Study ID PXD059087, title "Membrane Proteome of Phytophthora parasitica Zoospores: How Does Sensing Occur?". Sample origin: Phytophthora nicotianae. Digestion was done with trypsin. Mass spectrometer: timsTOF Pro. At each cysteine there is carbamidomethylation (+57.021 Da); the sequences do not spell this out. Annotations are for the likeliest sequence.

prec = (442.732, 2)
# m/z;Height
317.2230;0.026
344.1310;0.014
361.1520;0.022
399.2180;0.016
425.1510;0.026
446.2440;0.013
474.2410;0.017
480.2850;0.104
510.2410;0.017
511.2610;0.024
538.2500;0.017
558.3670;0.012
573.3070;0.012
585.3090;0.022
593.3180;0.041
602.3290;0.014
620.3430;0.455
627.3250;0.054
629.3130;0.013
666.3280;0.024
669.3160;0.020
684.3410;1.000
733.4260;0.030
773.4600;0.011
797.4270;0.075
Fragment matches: 317.2230 y3 | 399.2180 y7^2 | 425.1510 internal GM[Oxidation]YG | 480.2850 y4 | 620.3430 y6-64 | 627.3250 y5 | 684.3410 y6 | 733.4260 y7-64 | 797.4270 y7
Candidate peptides:
#1 SLGM[Oxidation]YGLK, 99%
Molecular formula: C39H65N9O12S; Bonds covered: 5 of 7; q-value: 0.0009